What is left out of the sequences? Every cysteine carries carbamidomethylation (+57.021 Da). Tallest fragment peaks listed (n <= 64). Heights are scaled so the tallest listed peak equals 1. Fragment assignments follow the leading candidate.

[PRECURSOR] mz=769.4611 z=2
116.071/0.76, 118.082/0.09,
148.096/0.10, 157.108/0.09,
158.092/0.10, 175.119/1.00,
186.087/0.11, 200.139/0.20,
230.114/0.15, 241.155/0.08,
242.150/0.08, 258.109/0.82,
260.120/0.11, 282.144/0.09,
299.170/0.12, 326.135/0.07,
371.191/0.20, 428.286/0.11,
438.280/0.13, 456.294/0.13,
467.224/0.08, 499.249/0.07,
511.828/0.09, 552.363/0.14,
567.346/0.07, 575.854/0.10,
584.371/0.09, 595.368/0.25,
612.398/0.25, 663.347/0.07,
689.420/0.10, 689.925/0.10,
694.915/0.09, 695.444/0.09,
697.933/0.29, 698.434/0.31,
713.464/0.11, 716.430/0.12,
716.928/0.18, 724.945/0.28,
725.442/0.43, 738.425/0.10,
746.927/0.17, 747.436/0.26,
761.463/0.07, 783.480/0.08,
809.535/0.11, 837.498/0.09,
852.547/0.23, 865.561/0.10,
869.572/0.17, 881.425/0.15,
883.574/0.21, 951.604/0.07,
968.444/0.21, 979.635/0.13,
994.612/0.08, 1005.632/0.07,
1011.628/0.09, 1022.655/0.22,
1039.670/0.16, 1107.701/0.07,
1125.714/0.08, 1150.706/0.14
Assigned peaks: {"116.071": "a1", "157.108": "y1-H2O", "158.092": "y1-NH3", "175.119": "y1", "186.087": "int QG", "230.114": "a2", "242.150": "int IQ", "258.109": "b2", "299.170": "int IQG", "371.191": "b3", "428.286": "int GITK(me2)", "438.280": "int PAIR", "499.249": "b4", "511.828": "y9-NH3++", "575.854": "y10-NH3++", "584.371": "y10++", "595.368": "y5-NH3", "612.398": "y5", "689.420": "y12-NH3++", "689.925": "y12-NH3++ 13C", "697.933": "y12++", "698.434": "y12++ 13C", "852.547": "y7-NH3", "869.572": "y7", "1022.655": "y9-NH3", "1039.670": "y9", "1150.706": "y10-NH3"}
Leading candidate: (me2)-DNIQGITK(me2)PAIRR
How sure: 0.90
Calculated mass: 1536.9100 Da; Matched intensity: 57%; Cleavages seen: 7 of 12; Protein's organism: Mus musculus; Order not shown by the fragments: G5-I6, T7-K8, P9-R12

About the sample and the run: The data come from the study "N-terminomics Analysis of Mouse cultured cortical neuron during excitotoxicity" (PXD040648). Taxon: Mus musculus. Sample details: strain: C57BL/6; material: primary cortical neurons (embryonic, 7 days in vitro); medium: neurobasal medium with B27; extract: N-terminal peptide enrichment (TAILS); fraction: fraction 1. Digestion protease: trypsin. MS2 spectra: HCD, acquired on LTQ Orbitrap.